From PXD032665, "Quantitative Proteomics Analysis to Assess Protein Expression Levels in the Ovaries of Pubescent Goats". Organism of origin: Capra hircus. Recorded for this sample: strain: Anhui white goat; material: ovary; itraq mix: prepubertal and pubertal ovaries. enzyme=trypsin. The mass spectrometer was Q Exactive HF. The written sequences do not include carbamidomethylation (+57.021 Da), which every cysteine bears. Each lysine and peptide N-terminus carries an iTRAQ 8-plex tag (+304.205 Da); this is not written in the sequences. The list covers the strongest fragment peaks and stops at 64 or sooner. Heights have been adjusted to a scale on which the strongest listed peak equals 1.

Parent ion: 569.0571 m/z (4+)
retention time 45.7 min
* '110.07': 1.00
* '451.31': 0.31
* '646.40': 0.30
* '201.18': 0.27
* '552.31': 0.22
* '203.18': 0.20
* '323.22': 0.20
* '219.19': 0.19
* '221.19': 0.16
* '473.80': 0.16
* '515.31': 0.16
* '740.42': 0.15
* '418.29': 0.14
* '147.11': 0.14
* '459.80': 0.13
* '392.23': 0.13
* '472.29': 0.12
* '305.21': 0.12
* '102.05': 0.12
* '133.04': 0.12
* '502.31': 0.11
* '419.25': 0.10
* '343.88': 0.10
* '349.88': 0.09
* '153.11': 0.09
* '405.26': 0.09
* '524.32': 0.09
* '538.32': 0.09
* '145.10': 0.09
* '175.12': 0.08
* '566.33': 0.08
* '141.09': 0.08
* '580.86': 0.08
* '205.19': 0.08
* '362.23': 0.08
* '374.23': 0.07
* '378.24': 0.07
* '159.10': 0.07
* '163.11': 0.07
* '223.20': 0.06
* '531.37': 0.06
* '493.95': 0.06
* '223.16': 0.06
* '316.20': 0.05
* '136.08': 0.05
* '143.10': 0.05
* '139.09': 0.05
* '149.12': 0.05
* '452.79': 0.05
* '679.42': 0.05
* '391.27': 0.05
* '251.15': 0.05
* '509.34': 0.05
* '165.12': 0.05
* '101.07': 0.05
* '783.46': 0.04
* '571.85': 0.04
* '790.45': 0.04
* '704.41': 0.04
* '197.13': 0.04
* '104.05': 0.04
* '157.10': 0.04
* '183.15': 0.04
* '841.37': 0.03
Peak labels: 110.07 = immonium H, 472.29 = y4+, 133.04 = immonium C(cam), 538.32 = a3+, 175.12 = y1+, 566.33 = b3+, 362.23 = b1+, 452.79 = y5++, 391.27 = a2+, 509.34 = y6++, 104.05 = immonium M, 841.37 = b5+
ID: GGFCN(+0.98)FMHLKPISR (fair, 65%)
Measured neutral mass: 2272.199 Da